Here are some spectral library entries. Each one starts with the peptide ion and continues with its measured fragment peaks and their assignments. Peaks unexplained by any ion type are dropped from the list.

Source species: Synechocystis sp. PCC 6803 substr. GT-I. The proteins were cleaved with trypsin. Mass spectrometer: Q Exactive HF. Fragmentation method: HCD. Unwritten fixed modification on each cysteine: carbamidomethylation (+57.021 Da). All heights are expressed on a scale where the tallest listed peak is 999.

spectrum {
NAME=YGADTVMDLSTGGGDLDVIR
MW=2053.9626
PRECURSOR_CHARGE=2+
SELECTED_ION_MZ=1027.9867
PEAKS
1089.553 : 999 y11, 1448.706 : 933 y14, 1317.666 : 629 y13, 901.474 : 499 y9, 1002.522 : 486 y10, 1202.638 : 471 y12, 407.156 : 350 b4, 175.119 : 222 y1, 615.382 : 221 y5, 1547.775 : 213 y15
387.271 : 210 y3, 589.262 : 203 b6-18, 844.453 : 177 y8, 490.193 : 165 b5-18, 221.092 : 147 b2, 607.272 : 130 b6, 508.204 : 130 b5, 853.339 : 123 b8, 1648.823 : 95 y16, 579.278 : 89 a6
292.129 : 89 b3, 288.203 : 85 y2, 298.140 : 85 int. DTV-18, 787.431 : 84 y7, 201.124 : 75 int. TV, 502.298 : 61 y4, 345.140 : 56 int. GADT, 316.150 : 54 int. DTV, 720.302 : 51 b7-18, 835.325 : 50 b8-18
}
Confidence: 99%

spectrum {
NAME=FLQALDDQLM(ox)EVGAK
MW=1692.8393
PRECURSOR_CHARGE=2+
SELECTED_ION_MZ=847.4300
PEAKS
1121.516 : 999 y10, 233.165 : 941 a2, 120.081 : 914 F immonium, 1305.635 : 775 y12, 389.218 : 749 b3, 1234.600 : 703 y11, 275.171 : 659 y3, 1057.515 : 573 y10-64, 261.160 : 510 b2, 460.256 : 455 b4
1241.636 : 445 y12-64, 708.346 : 412 y13-18(2+), 1170.602 : 388 y11-64, 1006.489 : 346 y9, 650.317 : 334 y6, 200.103 : 330 int. QA, 147.113 : 329 y1, 374.240 : 297 y4, 891.461 : 275 y8, 313.187 : 266 int. LQA
503.283 : 238 y5, 129.102 : 200 y1-18, 242.150 : 196 int. LQ, 1416.677 : 194 y13-17, 763.405 : 188 y7, 586.319 : 147 y6-64, 1433.691 : 144 y13, 172.108 : 136 int. QA-28, 415.182 : 128 int. ALDD, 130.086 : 127 y1-17
942.493 : 114 y9-64
}
Confidence: 99%

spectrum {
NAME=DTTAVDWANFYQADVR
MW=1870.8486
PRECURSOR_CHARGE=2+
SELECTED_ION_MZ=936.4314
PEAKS
1384.630 : 999 y11, 274.188 : 695 y2, 1083.524 : 635 y9, 371.157 : 623 b4-18, 1012.474 : 553 y8, 300.119 : 537 b3-18, 175.119 : 526 y1, 389.167 : 504 b4, 1269.595 : 395 y10, 751.372 : 316 y6
1483.691 : 294 y12, 136.076 : 259 Y immonium, 898.442 : 247 y7, 588.306 : 125 y5, 488.234 : 115 b5
}
Confidence: 99%

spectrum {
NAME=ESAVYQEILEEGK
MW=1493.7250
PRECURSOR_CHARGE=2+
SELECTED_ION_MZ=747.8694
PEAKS
1108.552 : 999 y9, 288.119 : 544 b3, 270.108 : 500 b3-18, 817.431 : 434 y7, 945.489 : 352 y8, 575.304 : 338 y5, 369.177 : 265 b4-18, 204.135 : 250 y2, 462.219 : 236 y4, 136.076 : 230 Y immonium
199.072 : 225 b2-18, 688.388 : 217 y6, 928.463 : 204 y8-17, 333.177 : 198 y3, 359.192 : 166 a4, 1207.621 : 160 y10, 292.129 : 151 int. YQ, 387.188 : 135 b4, 421.171 : 126 int. YQE, 143.118 : 112 int. AV-28
315.166 : 110 y3-18, 217.082 : 102 b2, 189.087 : 87 a2, 1278.654 : 80 y11, 534.256 : 76 int. YQEI, 789.339 : 75 b7-18, 444.209 : 71 y4-18, 799.422 : 65 y7-18, 258.108 : 61 int. QE, 927.477 : 60 y8-18
235.144 : 57 int. VY-28, 532.239 : 56 b5-18, 371.192 : 51 int. QEI, 258.145 : 50 int. SAV, 243.134 : 49 int. EI, 129.102 : 46 y1-18, 546.267 : 41 y9-17(2+), 147.113 : 41 y1, 263.139 : 38 int. VY, 554.780 : 33 y9(2+)
171.113 : 32 int. AV, 464.243 : 31 y8-18(2+), 372.176 : 29 int. LEE, 1090.545 : 29 y9-18, 660.298 : 26 b6-18
}
Confidence: 99%

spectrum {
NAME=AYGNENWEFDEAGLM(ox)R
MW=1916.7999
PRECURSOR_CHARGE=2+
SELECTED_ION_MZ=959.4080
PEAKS
1083.478 : 999 y9, 954.435 : 927 y8, 1019.480 : 635 y9-64, 207.113 : 537 a2, 807.367 : 523 y7, 1269.557 : 516 y10, 890.437 : 500 y8-64, 136.076 : 418 Y immonium, 1205.560 : 411 y10-64, 492.260 : 400 y4
1383.601 : 385 y11, 692.340 : 349 y6, 1319.603 : 338 y11-64, 563.298 : 320 y5, 235.108 : 305 b2, 743.368 : 251 y7-64, 175.119 : 250 y1, 535.215 : 220 b5, 628.342 : 197 y6-64, 244.093 : 183 int. NE
632.231 : 182 b6-17, 818.309 : 162 b7-17, 322.154 : 154 y2, 301.114 : 151 int. GNE, 428.262 : 151 y4-64, 499.298 : 141 y5-64, 1448.646 : 121 y12-64, 464.179 : 117 int. YGNE, 406.172 : 116 b4, 1513.646 : 116 y12+i
172.072 : 113 int. GN, 1065.470 : 107 y9-18, 1512.645 : 105 y12, 518.187 : 103 b5-17, 1683.706 : 101 y14, 947.354 : 99 b8-17, 292.129 : 96 b3, 835.337 : 95 b7, 649.257 : 90 b6, 950.893 : 89 precursor-17(2+)
1619.708 : 88 y14-64, 415.157 : 84 int. GNEN
}
Confidence: 99%